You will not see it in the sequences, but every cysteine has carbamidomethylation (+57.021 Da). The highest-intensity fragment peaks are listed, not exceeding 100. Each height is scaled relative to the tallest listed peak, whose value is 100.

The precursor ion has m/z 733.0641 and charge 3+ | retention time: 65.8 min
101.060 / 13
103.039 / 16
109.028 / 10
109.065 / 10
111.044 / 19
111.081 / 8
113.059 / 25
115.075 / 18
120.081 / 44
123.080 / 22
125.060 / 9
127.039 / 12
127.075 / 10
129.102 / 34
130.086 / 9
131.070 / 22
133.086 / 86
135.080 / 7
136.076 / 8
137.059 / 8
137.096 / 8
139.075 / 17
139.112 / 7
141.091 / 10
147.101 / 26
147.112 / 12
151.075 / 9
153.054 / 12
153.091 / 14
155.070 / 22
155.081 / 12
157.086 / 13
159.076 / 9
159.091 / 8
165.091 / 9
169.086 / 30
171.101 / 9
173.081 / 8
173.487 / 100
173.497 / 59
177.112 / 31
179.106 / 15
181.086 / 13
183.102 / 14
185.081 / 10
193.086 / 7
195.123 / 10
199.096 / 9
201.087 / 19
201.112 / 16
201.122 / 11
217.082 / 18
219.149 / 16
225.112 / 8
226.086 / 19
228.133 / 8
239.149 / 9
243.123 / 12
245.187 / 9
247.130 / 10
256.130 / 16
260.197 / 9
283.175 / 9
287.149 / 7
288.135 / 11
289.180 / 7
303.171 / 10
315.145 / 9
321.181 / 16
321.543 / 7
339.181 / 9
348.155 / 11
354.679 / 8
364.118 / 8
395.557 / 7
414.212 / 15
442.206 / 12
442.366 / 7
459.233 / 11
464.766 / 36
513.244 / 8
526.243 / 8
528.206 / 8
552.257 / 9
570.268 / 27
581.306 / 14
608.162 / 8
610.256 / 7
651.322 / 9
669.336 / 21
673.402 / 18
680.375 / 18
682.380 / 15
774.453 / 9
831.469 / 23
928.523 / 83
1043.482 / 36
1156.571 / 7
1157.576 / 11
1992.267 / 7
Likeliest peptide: GTFKFVM[+15.9949]TDLLPGTWQVLK (99%)
Formula: C104H161N23O27S | Mass error: +2.4 ppm | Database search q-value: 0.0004 | Measured neutral mass: 2196.170 Da
Fragment matches: y(1) (147.112), y(2) (260.197), y(5) (673.402), y(6) (774.453), y(7) (831.469), y(8) (928.523), y(8)^2 (464.766), b(2) (159.076), b(5) (581.306), b(6) (680.375), b(7)^2 (414.212), b(9) (1043.482), b(10) (1156.571), y(1)-18 (129.102), y(1)-17 (130.086), b(3)-18 (288.135), b(9)-18^2 (513.244), b(10)-17^2 (570.268), internal PGT (256.130), internal M[+15.9949]TD (364.118), internal PGTW (442.206), internal PGTWQV (669.336), F immonium (120.081), W immonium (159.091)

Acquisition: Cleavage enzyme: trypsin. The peptide ions were fragmented by HCD; the mass spectrometer was Orbitrap Fusion.